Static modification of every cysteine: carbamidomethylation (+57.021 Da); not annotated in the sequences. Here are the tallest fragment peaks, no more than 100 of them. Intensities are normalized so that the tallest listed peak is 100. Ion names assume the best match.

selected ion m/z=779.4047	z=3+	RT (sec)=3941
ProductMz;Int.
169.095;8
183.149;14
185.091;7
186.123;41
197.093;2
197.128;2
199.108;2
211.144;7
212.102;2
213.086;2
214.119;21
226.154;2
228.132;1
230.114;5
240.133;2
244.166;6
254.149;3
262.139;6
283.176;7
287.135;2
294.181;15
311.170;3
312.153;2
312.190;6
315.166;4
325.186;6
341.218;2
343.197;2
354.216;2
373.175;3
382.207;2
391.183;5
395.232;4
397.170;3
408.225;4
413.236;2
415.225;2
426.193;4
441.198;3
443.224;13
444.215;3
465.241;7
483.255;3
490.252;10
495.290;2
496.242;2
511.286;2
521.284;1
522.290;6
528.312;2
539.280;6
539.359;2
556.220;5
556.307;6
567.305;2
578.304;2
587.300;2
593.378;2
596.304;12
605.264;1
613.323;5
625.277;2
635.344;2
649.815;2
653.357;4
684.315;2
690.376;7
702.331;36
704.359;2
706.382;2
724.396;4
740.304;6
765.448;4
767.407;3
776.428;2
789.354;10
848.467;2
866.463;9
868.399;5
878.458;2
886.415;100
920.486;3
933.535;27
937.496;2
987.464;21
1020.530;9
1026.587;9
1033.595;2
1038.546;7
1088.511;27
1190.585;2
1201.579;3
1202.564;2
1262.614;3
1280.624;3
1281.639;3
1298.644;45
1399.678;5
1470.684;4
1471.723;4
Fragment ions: 183.149 (internal PL-CO); 185.091 (internal PS); 186.123 (a2+); 197.093 (b2-NH3+); 199.108 (internal TP); 211.144 (internal PL); 212.102 (internal GPG); 213.086 (internal PD); 214.119 (b2+); 228.132 (internal GVA); 230.114 (internal TGA); 254.149 (internal PGV); 262.139 (y2+); 294.181 (internal TPL-H2O); 311.170 (internal GPGV); 312.153 (internal PDV); 312.190 (internal TPL); 315.166 (b3+); 325.186 (internal LGPG); 343.197 (internal TGAL); 373.175 (y3-H2O+); 391.183 (y3+); 397.170 (internal PSPD); 413.236 (internal TPLT); 426.193 (b5-NH3+); 441.198 (internal PDVE); 443.224 (b5+); 490.252 (y4+); 496.242 (internal PSPDV); 528.312 (a6+); 539.280 (b6-NH3+); 556.220 (internal PDVED); 556.307 (b6+); 596.304 (b7-NH3+); 613.323 (b7+); 649.815 (y12++); 684.315 (y6-H2O+); 702.331 (y6+); 767.407 (b9+); 789.354 (y7+); 848.467 (b10-H2O+); 866.463 (b10+); 868.399 (y8-H2O+); 886.415 (y8+); 920.486 (b11-NH3+); 937.496 (b11+); 987.464 (y9+); 1020.530 (b12-H2O+); 1038.546 (b12+); 1088.511 (y10+); 1201.579 (y11+); 1280.624 (y12-H2O+); 1281.639 (y12-NH3+); 1298.644 (y12+); 1399.678 (y13+)
Top candidate: NVTGALGPGVATPLTTPSPDVEDK - 99%
PTMs: none | Explained intensity: 76% | Cleavages seen: 18 of 23 | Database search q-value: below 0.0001 | Taxon: Sordaria macrospora

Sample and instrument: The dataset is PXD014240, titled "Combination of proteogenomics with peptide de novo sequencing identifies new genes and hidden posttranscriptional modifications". Biological source: Sordaria macrospora. Recorded for this sample: strain: R19027 (wild type); genotype: wild type; genome: PRJNA391581; material: mycelium; time: 7 days; medium: BMM liquid medium; method: trypsin digestion, pH 8. Proteolysis was carried out with trypsin.